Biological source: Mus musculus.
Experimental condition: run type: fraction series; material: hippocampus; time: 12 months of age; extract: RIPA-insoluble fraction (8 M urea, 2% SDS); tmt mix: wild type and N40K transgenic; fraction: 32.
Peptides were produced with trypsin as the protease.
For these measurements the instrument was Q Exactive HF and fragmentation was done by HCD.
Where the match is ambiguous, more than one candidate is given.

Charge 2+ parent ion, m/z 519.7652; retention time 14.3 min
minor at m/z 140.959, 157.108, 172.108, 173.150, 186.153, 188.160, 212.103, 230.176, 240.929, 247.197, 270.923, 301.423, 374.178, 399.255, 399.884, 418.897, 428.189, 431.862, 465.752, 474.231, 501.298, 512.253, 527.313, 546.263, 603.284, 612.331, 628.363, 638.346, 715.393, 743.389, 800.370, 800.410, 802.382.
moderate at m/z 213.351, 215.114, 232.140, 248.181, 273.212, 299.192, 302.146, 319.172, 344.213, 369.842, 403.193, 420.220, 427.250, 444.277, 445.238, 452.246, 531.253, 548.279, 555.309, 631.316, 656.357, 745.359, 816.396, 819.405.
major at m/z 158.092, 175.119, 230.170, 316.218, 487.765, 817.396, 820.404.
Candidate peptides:
* [+229.1629]-NM[+15.9949]QTSGR (confidence 99%)
Chemical formula: C37[13C]4H72N13[15N]O15S
Precursor error: +3.0 ppm
Source protein: Microtubule-associated protein RP/EB family member 3 (Mapre3, Q6PER3)
Species: Mus musculus
Order not fixed by the main ion series: none
Annotated peaks: {"157.11": "y(1)-H2O", "158.09": "y(1)-NH3", "175.12": "y(1)", "215.11": "y(2)-NH3", "230.17": "tag ion", "232.14": "y(2)", "302.15": "y(3)-NH3", "316.22": "a(1)", "319.17": "y(3)", "344.21": "b(1)", "403.19": "y(4)-NH3", "420.22": "y(4)", "427.25": "b(2)-CH4SO", "487.77": "prec-CH4SO(2+)", "531.25": "y(5)-NH3", "548.28": "y(5)", "555.31": "b(3)-CH4SO", "631.32": "y(6)-CH4SO", "656.36": "b(4)-CH4SO", "743.39": "b(5)-CH4SO", "800.41": "b(6)-CH4SO"}